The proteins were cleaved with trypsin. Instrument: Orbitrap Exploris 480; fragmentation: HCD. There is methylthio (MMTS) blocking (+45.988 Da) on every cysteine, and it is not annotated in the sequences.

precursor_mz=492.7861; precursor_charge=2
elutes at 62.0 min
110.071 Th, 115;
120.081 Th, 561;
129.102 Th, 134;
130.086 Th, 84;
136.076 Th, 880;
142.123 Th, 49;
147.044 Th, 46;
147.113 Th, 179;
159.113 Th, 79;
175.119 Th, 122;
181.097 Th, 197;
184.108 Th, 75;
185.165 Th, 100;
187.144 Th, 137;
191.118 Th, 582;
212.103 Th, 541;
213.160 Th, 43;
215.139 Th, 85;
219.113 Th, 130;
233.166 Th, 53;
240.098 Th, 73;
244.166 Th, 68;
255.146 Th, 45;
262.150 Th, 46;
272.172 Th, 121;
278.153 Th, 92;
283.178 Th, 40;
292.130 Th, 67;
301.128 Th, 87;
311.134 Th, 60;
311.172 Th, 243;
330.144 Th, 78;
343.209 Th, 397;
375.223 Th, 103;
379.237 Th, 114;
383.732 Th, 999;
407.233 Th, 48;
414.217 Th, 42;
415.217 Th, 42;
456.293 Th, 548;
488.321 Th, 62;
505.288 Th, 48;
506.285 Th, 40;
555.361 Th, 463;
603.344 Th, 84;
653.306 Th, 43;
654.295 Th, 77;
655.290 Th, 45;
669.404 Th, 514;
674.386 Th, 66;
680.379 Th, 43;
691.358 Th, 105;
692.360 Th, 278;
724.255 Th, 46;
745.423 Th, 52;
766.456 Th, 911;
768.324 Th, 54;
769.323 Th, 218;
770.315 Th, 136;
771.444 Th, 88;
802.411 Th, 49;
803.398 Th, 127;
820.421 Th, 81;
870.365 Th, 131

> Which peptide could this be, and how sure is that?
AFPNVIAPR
ID confidence: 0.99

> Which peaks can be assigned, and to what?
175.119 -> y1, 272.172 -> y2, 343.209 -> y3, 456.293 -> y4, 555.361 -> y5, 669.404 -> y6, 766.456 -> y7, 383.732 -> y7^2, 219.113 -> b2, 255.146 -> y2-NH3, 375.223 -> y7-NH3^2, 191.118 -> a2, 184.108 -> int PN-CO, 185.165 -> int VI-CO, 212.103 -> int PN, 213.160 -> int VI, 311.172 -> int PNV, 120.081 -> Imm-F

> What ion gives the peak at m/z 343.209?
m/z 343.209 is due to y3, that is, the last 3 residues (APR), charge 1+.

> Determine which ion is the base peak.
The signal at m/z 383.732 corresponds to y7^2, namely the last 7 residues (PNVIAPR), charge 2+.

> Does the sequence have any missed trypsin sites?
None were missed.